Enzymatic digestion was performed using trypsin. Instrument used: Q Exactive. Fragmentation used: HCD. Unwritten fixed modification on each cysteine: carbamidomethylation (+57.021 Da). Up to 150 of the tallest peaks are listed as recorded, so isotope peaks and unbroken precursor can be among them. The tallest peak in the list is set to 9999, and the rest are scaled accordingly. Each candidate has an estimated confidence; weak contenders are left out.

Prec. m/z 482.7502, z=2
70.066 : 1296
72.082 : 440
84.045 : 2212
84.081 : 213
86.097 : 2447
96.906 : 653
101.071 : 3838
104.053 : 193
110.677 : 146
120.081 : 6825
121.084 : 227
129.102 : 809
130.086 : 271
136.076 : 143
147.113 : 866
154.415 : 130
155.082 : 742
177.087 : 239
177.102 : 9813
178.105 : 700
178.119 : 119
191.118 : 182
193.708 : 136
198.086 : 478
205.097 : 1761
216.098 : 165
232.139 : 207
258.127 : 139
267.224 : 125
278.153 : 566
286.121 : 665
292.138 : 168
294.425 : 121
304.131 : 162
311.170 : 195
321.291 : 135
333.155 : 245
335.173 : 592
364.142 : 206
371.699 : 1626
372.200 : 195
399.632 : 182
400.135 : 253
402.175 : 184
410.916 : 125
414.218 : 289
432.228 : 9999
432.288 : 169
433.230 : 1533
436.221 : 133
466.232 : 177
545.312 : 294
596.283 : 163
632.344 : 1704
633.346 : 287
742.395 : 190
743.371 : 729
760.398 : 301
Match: GFQSIPGMK
Conf.: almost certain
Modifications: none | Molecular formula: C43H69N11O12S | Monoisotopic mass: 963.4848 Da | Explained intensity: 92% | Backbone bonds with an ion: 7 of 8 | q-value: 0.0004 | Observed mass: 963.486 Da
Interpreted peaks: [(432.228, "y4"), (177.102, "a2"), (120.081, "Imm-F"), (101.071, "Imm-Q"), (86.097, "Imm-L/I"), (84.045, "Imm-Q-NH3"), (205.097, "b2"), (632.344, "y6"), (371.699, "y7-H2O²⁺"), (433.230, "y4+i"), (70.066, "Imm-P"), (147.113, "y1"), (129.102, "y1-H2O"), (155.082, "int PG"), (743.371, "y7-NH3"), (178.105, "a2+i"), (286.121, "int PGM"), (335.173, "y3"), (278.153, "y2"), (198.086, "int QS-H2O"), (760.398, "y7"), (545.312, "y5"), (414.218, "y4-H2O"), (633.346, "y6+i"), (130.086, "y1-NH3"), (333.155, "b3"), (121.084, "Imm-F+i"), (84.081, "Imm-K-NH3"), (372.200, "y7-H2O²⁺+i"), (104.053, "Imm-M"), (742.395, "y7-H2O"), (402.175, "b4-H2O"), (216.098, "int QS")]